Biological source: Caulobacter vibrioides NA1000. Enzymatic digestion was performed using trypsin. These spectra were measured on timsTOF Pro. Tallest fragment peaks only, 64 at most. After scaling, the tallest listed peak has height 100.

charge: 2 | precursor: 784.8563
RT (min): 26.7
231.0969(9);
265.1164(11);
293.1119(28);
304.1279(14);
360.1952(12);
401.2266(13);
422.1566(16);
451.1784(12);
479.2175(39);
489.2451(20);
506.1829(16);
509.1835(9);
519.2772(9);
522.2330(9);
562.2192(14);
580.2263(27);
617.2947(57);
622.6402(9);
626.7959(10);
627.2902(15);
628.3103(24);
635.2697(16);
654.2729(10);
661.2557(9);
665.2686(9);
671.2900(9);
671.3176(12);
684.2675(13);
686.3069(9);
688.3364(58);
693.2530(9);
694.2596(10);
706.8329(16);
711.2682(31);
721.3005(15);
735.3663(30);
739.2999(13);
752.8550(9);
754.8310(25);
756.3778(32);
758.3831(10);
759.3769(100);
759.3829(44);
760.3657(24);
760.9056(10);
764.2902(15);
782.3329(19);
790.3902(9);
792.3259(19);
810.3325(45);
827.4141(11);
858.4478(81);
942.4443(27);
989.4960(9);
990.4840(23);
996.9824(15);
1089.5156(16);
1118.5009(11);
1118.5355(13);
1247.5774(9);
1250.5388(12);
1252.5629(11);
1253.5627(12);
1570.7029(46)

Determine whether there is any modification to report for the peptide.
None to report.

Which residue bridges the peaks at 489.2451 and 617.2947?
Peak-to-peak difference 128.0496; matches glutamine (Q), residue mass 128.0586.

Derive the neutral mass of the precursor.
Neutral mass: 1567.698 Da; formula: (m/z − 1.00728) × 2.

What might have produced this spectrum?
- ASYEEMVAAQENAR	99%

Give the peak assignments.
360.1952 is y3; 489.2451 is y4; 617.2947 is y5; 688.3364 is y6; 759.3769 is y7; 858.4478 is y8; 989.4960 is y9; 1118.5355 is y10; 1247.5774 is y11; 451.1784 is b4; 580.2263 is b5; 711.2682 is b6; 810.3325 is b7; 671.3176 is y6-NH3; 304.1279 is b3-H2O; 562.2192 is b5-H2O; 693.2530 is b6-H2O; 792.3259 is b7-H2O; 293.1119 is internal YE; 422.1566 is internal YEE

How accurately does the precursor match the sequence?
Computed m/z 784.8541, giving +2.8 ppm error.

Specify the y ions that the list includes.
y3, y4, y5, y6, y7, y8, y9, y10 and y11.

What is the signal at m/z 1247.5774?
Peak at m/z 1247.5774, assigned y11: the last 11 residues (EEMVAAQENAR), charge 1+.